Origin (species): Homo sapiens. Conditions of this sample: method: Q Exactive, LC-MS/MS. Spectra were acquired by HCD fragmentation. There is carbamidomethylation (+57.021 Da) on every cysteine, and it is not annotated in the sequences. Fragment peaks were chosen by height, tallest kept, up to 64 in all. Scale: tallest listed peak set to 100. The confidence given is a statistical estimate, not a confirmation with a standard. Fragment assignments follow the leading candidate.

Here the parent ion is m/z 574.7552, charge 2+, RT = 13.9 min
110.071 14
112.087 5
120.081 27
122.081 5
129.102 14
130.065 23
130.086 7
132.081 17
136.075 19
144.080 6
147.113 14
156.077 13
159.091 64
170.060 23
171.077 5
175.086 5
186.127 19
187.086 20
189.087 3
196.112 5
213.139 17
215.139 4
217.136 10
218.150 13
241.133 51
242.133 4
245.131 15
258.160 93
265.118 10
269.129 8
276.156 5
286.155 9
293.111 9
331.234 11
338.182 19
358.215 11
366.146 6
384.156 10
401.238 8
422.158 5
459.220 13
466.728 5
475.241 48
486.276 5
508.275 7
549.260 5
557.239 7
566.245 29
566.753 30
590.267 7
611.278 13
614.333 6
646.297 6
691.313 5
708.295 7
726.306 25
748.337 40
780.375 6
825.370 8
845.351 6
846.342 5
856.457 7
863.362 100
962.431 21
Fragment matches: 156.08 y1 +H, 475.24 y3 +YR, 590.27 y4 +D, 691.31 y5 +T, 748.34 y6 +G, 863.36 y7 +D, 962.43 y8 +V, 286.16 b2 +WV, 845.35 y7-18, 846.34 y7-17, 258.16 a2, 566.25 prec-17^2, 110.07 immonium H, 112.09 immonium R-17, 136.08 immonium Y, 159.09 immonium W
Call: WVDGTDYRH
Confidence in the match: probable, 90%
Alternatives: none in contention
Mods: none; Formula: C51H69N15O16; Monoisotopic mass: 1147.5047 Da; Error: -7.7 ppm; Explained intensity: 46%; Bond coverage: 7 of 8; Species: Homo sapiens